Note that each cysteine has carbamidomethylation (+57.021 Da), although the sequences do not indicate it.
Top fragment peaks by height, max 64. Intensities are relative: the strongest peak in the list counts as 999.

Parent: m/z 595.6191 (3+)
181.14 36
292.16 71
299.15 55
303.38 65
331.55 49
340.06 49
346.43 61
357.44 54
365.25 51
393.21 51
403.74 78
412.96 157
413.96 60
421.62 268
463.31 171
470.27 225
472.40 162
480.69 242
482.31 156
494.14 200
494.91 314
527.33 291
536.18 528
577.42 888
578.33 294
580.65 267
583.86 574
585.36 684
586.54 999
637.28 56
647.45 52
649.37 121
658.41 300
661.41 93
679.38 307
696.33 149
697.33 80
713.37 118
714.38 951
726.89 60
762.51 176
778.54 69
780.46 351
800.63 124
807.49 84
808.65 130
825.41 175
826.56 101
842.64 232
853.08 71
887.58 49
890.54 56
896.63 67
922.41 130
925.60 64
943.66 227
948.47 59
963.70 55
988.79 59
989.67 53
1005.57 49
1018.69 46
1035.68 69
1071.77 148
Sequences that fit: {"LDHITVTYQEDGNNR[+10.0083]": 0.99}
Modifications: a heavy SILAC label on R15 | Elemental formula: C68[13C]6H115N19[15N]4O28 | Theoretical neutral mass: 1783.8365 Da | Precursor mass error: -0.6 ppm | Intensity explained: 49% | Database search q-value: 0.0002 | Source protein: ABC transporter, substrate-binding protein (NWMN_0173, A0A0H3KDN6) | Order taken from the database: L1-V6, G12-N13, N14-R15
Assigned peaks:
y2: 299.15
y4: 470.27
y5: 585.36
y6: 714.38
y7: 842.64
y7++: 421.62
y8: 1005.57
b6: 679.38
b7: 780.46
b8: 943.66
b8++: 472.40
b9: 1071.77
b9++: 536.18
b11++: 658.41
y6-H2O: 696.33
y7-NH3: 825.41
b6-H2O: 661.41
b7-H2O: 762.51
b8-H2O: 925.60
b8-H2O++: 463.31
b9-H2O++: 527.33
b11-H2O++: 649.37
y6-H2O isotope: 697.33
y7-NH3 isotope: 826.56

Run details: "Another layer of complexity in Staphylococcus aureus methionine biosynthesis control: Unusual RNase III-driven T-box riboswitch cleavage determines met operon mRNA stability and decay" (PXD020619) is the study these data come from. Species of origin: Staphylococcus aureus subsp. aureus str. Newman. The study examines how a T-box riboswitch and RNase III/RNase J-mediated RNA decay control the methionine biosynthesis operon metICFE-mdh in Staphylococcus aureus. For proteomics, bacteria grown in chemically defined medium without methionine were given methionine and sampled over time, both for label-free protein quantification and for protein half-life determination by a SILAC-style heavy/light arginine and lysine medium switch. Digested with trypsin. Fragment masses are of low resolution, good to about 0.5 m/z.